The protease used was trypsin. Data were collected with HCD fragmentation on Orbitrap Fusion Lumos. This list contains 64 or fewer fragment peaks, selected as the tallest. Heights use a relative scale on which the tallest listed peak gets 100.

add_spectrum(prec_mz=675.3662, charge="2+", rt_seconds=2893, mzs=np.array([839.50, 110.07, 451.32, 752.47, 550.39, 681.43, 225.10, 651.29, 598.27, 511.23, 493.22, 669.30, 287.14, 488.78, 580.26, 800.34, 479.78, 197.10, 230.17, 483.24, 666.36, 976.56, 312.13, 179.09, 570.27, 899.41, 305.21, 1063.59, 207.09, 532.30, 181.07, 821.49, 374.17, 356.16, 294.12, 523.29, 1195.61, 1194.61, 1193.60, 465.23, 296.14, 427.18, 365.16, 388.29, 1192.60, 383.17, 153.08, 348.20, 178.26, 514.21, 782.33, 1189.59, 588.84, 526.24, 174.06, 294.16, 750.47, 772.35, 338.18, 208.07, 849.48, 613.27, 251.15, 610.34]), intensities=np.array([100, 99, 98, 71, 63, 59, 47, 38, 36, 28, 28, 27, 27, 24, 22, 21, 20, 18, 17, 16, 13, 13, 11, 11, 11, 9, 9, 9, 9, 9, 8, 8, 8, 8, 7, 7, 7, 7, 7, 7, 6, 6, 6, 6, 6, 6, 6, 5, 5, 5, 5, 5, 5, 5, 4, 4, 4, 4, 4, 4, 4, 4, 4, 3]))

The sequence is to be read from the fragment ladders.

In neutral form, the 2+ precursor at m/z 675.3662 has a mass of 1348.718 Da.

y ladder (C-terminus first), start = water + proton (19.018):
y1 451.32: +432.30 = K(+304.21)
y2 550.39: +99.07 = V
y3 681.43: +131.04 = M
y4 752.47: +71.04 = A
y5 839.50: +87.03 = S
y6 976.56: +137.06 = H
y7 1063.59: +87.03 = S
MH+ - last y ion: 286.14 = a gap that this step does not resolve

The b-ion series, read from the N-terminus, with a start of 1.007 (one proton):
b1 174.06: +173.05 = M with the terminal +42.01
b2 287.14: +113.08 = L/I
b3 374.17: +87.03 = S
b4 511.23: +137.06 = H
b5 598.27: +87.04 = S
b6 669.30: +71.03 = A
b7 800.34: +131.04 = M
b8 899.41: +99.07 = V
From: last b ion; to: whole peptide (MH+ - H2O); difference: 432.30 = K(+304.21)

The match is the peptide [+42.0106]-MLSHSAMVK[+304.2071]. Its calculated mass is 1348.717 Da. The mass differences alone cannot distinguish L from I.

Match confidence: near certain, 99%
Fragment assignments: 839.50 = y_5; 110.07 = H immonium; 451.32 = y_1; 752.47 = y_4; 550.39 = y_2; 681.43 = y_3; 225.10 = int SH; 651.29 = b_6-H2O; 598.27 = b_5; 511.23 = b_4; 493.22 = b_4-H2O; 669.30 = b_6; 287.14 = b_2; 488.78 = y_6++; 580.26 = b_5-H2O; 800.34 = b_7; 479.78 = y_6-H2O++; 197.10 = int SH-CO; 483.24 = a_4; 666.36 = prec-H2O++; 976.56 = y_6; 312.13 = int SHS; 570.27 = a_5; 899.41 = b_8; 305.21 = tag ion; 1063.59 = y_7; 207.09 = int SH-H2O; 532.30 = y_7++; 821.49 = y_5-H2O; 374.17 = b_3; 356.16 = b_3-H2O; 294.12 = int SHS-H2O; 523.29 = y_7-H2O++; 296.14 = int HSA; 427.18 = int HSAM; 383.17 = int SHSA; 782.33 = b_7-H2O; 588.84 = y_8++; 174.06 = b_1; 772.35 = a_7; 338.18 = int LSH